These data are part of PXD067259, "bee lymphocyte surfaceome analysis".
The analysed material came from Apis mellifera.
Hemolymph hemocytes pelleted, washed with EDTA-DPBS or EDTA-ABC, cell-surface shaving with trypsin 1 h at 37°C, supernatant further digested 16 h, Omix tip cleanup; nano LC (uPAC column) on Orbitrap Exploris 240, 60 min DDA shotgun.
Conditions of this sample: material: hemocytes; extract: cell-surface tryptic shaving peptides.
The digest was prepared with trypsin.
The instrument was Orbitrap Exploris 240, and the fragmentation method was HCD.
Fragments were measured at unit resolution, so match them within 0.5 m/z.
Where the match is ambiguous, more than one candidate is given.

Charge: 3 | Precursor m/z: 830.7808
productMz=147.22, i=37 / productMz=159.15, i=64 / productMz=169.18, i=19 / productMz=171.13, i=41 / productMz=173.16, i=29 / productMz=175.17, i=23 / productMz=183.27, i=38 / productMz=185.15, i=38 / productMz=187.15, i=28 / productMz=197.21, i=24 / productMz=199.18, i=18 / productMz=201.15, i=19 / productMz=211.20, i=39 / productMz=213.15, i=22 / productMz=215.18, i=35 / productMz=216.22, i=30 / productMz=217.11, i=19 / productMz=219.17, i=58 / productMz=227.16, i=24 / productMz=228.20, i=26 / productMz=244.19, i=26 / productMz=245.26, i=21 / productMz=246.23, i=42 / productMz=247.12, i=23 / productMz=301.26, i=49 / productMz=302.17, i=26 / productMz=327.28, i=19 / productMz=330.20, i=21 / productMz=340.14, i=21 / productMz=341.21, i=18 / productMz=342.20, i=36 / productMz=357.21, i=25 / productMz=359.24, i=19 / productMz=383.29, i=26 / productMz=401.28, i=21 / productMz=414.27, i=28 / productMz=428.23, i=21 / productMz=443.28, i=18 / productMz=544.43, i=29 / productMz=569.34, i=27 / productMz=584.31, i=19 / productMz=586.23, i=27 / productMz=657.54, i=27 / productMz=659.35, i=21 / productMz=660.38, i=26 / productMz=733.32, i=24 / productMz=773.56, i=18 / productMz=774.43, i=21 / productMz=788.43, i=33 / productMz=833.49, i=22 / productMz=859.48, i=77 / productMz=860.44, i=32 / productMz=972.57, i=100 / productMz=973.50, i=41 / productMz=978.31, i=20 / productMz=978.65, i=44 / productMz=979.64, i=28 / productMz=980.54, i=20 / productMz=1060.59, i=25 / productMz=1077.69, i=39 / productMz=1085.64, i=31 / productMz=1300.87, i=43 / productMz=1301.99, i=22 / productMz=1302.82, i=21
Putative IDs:
* KATLQDMAILTGGIVFGDDANLVK: 0.99
Chemical formula: C110H184N28O35S
Monoisotopic mass: 2489.3200 Da
Precursor mass error: +0.2 ppm
Explained intensity: 42%
Protein's organism: Apis mellifera
Observed mass: 2489.321 Da
Residues whose order the peaks leave open: K1-T3, Q5-D6, T11-G13, F16-G17, A20-N21
Peaks accounted for: 147.22 is y1, 228.20 is y2-H2O, 246.23 is y2, 301.26 is b3, 359.24 is y3, 414.27 is b4, 544.43 is y5, 657.54 is b6, 659.35 is y6, 774.43 is y7, 788.43 is b7, 859.48 is b8, 860.44 is b8 iso1, 972.57 is b9, 973.50 is b9 iso1, 978.65 is y9, 979.64 is y9 iso1, 1060.59 is y10-NH3, 1077.69 is y10, 1085.64 is b10, 1300.87 is b13, 1301.99 is b13 iso1